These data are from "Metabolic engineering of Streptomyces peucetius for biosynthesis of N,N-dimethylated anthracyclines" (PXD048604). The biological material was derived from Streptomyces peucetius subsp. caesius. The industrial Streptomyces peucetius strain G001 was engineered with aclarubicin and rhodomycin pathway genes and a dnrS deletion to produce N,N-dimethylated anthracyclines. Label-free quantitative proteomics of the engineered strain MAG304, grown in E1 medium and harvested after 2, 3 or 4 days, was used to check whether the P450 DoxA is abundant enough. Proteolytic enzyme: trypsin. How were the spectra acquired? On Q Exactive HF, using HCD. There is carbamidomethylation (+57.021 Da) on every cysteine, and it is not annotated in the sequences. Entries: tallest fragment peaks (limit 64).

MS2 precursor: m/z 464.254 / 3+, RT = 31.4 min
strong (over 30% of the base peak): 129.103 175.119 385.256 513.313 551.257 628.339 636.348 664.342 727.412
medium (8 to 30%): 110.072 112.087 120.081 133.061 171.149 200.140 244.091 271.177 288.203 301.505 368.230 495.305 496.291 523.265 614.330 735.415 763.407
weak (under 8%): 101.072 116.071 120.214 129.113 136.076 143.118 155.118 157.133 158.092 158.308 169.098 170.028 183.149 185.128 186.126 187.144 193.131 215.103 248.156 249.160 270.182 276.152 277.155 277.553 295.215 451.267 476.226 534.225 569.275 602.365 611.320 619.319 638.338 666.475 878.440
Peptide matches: {"RYSSGLVDQPLR": 0.99}
Modifications: none | Formula: C60H99N19O19 | Calculated mass: 1389.7365 Da | Backbone bonds with an ion: 7 of 11 | Residues whose order the peaks leave open: R1-G5
Peak identities: {"b6": 664.342, "y6": 727.412, "b5": 551.257, "y3": 385.256, "a6": 636.348, "y1": 175.119, "y5": 628.339, "y4": 513.313, "y4-NH3": 496.291, "a7": 735.415, "b7": 763.407, "a5": 523.265, "y3-NH3": 368.230, "y4-H2O": 495.305, "y2": 288.203, "immonium R-NH3": 112.087, "y2-NH3": 271.177, "DQ internal": 244.091, "a1": 129.113, "immonium Y": 136.076, "y1-NH3": 158.092, "b8": 878.440, "VD internal": 215.103, "GLV internal": 270.182, "immonium Q": 101.072, "y5-NH3": 611.320, "y3²⁺": 193.131, "b5-NH3": 534.225, "b4-H2O": 476.226}